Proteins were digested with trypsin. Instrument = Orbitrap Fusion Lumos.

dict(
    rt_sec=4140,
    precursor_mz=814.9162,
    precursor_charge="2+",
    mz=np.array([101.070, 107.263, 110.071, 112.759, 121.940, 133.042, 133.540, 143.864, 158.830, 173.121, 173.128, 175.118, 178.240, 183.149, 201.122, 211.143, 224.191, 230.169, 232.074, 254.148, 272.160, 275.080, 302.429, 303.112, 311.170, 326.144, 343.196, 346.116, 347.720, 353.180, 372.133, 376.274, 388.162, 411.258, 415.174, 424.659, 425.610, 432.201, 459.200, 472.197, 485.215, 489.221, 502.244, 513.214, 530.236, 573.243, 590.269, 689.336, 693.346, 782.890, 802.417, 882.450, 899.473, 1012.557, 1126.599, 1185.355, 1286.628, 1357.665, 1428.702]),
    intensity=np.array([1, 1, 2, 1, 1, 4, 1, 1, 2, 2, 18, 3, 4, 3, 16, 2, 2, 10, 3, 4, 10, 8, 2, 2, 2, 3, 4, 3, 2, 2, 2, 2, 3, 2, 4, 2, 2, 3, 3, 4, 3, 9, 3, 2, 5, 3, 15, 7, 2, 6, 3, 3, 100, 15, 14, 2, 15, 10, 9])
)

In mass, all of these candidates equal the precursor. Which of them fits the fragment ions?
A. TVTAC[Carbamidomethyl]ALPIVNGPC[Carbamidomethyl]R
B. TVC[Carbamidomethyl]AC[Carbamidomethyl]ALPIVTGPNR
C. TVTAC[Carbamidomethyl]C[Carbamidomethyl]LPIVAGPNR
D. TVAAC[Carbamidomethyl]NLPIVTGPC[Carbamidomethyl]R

The answer is D.

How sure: high, 99%
Assignments: 899.473: y8, 173.128: a2, 201.122: b2, 590.269: y5, 1286.628: y11, 1012.557: y9, 1126.599: y10, 1357.665: y12, 272.160: b3, 489.221: y4, 1428.702: y13, 275.080: internal C[Carbamidomethyl]N, 689.336: y6, 133.042: imm(C(cam)), 343.196: b4, 415.174: y3-NH3, 254.148: b3-H2O, 472.197: y4-NH3, 459.200: internal AC[Carbamidomethyl]NL, 346.116: internal AC[Carbamidomethyl]N, 573.243: y5-NH3, 432.201: y3, 802.417: y7, 882.450: y8-NH3, 183.149: internal LP-CO, 388.162: internal C[Carbamidomethyl]NL, 232.074: internal AC[Carbamidomethyl], 175.118: y1, 485.215: b5-H2O, 211.143: internal LP, 303.112: internal AAC[Carbamidomethyl], 411.258: internal PIVT